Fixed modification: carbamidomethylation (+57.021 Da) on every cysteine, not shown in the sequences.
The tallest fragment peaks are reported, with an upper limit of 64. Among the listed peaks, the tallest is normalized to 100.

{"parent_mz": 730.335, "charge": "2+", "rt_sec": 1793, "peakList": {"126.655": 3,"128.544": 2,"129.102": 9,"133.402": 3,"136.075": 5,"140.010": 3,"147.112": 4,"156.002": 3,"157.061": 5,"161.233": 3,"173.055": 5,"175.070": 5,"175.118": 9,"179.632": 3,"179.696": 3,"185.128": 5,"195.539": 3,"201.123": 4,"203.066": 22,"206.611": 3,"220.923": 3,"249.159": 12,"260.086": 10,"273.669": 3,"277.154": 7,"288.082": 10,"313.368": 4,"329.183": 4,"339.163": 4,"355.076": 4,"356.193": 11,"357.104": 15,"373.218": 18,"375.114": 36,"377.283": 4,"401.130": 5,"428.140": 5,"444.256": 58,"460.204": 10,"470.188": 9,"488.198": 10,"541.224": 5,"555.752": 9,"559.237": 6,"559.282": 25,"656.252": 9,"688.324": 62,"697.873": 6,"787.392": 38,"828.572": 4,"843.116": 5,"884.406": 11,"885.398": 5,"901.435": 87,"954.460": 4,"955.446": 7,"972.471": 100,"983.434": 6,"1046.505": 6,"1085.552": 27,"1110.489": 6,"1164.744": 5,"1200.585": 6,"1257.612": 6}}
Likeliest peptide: SDGDLANVEDAPTR, 99%
Intensity explained: 79%
Protein's organism: Flavobacterium johnsoniae
Measured neutral mass: 1458.655 Da
Peaks accounted for:
173.06 internal DG
175.07 a_2
175.12 y_1
185.13 internal LA
203.07 b_2
260.09 b_3
288.08 internal DGD
356.19 y_3-17
357.10 b_4-18
373.22 y_3
375.11 b_4
444.26 y_4
460.20 a_5
470.19 b_5-18
488.20 b_5
541.22 b_6-18
559.24 b_6
559.28 y_5
656.25 b_7-17
688.32 y_6
787.39 y_7
884.41 y_8-17
901.44 y_8
954.46 y_9-18
955.45 y_9-17
972.47 y_9
1085.55 y_10
1200.59 y_11
1257.61 y_12

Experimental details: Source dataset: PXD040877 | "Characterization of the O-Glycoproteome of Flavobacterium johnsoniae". The biological material was derived from Flavobacterium johnsoniae UW101. The sample: strain: UW101; extract: SDS-PAGE gel bands, trypsin digest. Peptides were generated by digestion with trypsin. The peptides were measured on Orbitrap Fusion Lumos.